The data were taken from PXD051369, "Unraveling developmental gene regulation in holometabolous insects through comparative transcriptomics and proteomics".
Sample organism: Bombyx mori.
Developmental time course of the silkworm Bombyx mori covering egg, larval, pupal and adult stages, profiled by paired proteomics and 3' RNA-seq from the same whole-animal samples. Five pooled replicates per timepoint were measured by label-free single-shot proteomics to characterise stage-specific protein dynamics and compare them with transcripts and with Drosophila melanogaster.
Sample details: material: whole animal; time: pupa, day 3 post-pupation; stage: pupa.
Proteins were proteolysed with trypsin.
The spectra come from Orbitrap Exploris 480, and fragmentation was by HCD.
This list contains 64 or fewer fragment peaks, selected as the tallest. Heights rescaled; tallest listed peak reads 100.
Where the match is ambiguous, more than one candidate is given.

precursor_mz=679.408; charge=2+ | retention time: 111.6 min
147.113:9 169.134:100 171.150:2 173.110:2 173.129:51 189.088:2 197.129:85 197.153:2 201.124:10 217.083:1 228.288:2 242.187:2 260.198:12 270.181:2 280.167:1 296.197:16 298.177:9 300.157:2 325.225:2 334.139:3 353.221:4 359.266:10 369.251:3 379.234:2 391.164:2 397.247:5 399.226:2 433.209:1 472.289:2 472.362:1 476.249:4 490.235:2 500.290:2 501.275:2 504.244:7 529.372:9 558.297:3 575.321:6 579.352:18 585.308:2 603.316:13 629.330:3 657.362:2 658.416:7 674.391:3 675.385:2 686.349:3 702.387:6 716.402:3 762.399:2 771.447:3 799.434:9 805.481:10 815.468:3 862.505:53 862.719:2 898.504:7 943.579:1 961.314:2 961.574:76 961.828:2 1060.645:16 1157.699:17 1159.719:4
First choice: SLPVVGFEGLVLK, 0.99
PTMs: none
Bonds covered: 10 of 12
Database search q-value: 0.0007
Species: Bombyx mori
Neutral mass: 1356.801 Da
Annotated peaks: y1 147.113, internal PV-CO 169.134, a2 173.129, internal PV 197.129, b2 201.124, y2-H2O 242.187, y2 260.198, a3 270.181, b3-H2O 280.167, internal PVV 296.197, b3 298.177, internal EGL 300.157, internal GFE 334.139, internal PVVG 353.221, y3 359.266, a4 369.251, b4-H2O 379.234, internal GFEG 391.164, b4 397.247, internal EGLV 399.226, internal VGFE 433.209, y9-H2O^2+ 472.289, internal PVVGF 500.290, y5 529.372, y11^2+ 579.352, internal PVVGFE 629.330, y6 658.416, y7 805.481, y8 862.505, y9 961.574, y10 1060.645, y11 1157.699